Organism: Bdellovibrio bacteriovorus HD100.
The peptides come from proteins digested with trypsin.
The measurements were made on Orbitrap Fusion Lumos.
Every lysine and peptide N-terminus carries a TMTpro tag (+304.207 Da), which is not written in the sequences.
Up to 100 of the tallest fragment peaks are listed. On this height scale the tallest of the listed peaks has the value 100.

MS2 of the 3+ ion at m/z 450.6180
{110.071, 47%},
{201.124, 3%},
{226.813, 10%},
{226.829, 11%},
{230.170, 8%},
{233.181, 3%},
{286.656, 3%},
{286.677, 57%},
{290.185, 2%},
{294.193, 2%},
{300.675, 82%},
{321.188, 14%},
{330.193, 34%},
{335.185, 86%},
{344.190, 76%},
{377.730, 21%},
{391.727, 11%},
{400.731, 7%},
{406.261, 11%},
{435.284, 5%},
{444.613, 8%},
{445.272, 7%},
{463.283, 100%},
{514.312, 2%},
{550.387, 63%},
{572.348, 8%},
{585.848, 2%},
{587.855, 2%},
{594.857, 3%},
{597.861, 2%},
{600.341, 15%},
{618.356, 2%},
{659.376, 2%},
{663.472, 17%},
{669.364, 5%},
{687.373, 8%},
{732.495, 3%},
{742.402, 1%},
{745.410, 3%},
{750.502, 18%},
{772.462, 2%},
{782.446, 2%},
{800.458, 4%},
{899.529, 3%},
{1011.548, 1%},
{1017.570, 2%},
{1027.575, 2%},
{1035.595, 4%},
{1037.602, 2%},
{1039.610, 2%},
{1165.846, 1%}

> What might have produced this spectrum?
TGHSLVK, confident

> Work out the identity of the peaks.
  463.283 b2
  335.185 b4-H2O 2+
  300.675 b3 2+
  344.190 b4 2+
  550.387 y2
  110.071 Imm-H
  750.502 y4
  663.472 y3
  600.341 b3
  406.261 b1
  391.727 b5-H2O 2+
  444.613 precursor-H2O 3+
  687.373 b4
  572.348 a3
  400.731 b5 2+
  445.272 b2-H2O
  669.364 b4-H2O
  435.284 a2
  800.458 b5
  899.529 b6
  732.495 y4-H2O
  201.124 SL internal
  782.446 b5-H2O
  772.462 a5
  659.376 a4